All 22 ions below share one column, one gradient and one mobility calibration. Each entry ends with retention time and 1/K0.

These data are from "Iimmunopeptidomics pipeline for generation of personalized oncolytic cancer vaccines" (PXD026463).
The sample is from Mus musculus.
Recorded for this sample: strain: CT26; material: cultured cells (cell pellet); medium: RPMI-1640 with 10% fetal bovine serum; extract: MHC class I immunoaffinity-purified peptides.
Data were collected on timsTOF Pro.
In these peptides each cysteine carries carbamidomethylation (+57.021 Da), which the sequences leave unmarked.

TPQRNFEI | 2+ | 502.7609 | 14.5 min | 0.843
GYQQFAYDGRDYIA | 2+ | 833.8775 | 20.5 min | 1.066
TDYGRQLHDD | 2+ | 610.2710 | 9.8 min | 0.947
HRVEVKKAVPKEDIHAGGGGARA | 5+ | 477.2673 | 3.7 min | 0.861
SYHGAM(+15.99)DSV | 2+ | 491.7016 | 6.2 min | 0.809
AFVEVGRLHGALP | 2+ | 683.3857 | 19.9 min | 1.025
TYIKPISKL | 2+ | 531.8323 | 14.3 min | 0.903
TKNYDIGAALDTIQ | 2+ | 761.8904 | 21.7 min | 1.043
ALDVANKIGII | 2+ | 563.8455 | 23.6 min | 0.911
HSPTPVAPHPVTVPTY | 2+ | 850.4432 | 17.0 min | 1.108
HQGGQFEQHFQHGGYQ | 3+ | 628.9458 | 11.1 min | 0.907
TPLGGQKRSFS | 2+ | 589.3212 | 9.8 min | 0.946
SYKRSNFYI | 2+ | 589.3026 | 13.4 min | 0.957
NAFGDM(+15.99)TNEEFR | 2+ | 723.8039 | 15.6 min | 1.019
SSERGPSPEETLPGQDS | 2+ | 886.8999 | 14.3 min | 1.095
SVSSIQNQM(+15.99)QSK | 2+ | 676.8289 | 3.8 min | 0.954
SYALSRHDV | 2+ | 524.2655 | 10.7 min | 0.899
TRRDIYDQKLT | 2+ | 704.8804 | 10.6 min | 0.995
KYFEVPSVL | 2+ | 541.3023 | 24.1 min | 0.894
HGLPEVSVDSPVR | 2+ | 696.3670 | 16.6 min | 1.003
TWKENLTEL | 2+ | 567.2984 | 19.8 min | 0.908
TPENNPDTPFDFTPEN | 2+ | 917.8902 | 24.4 min | 1.097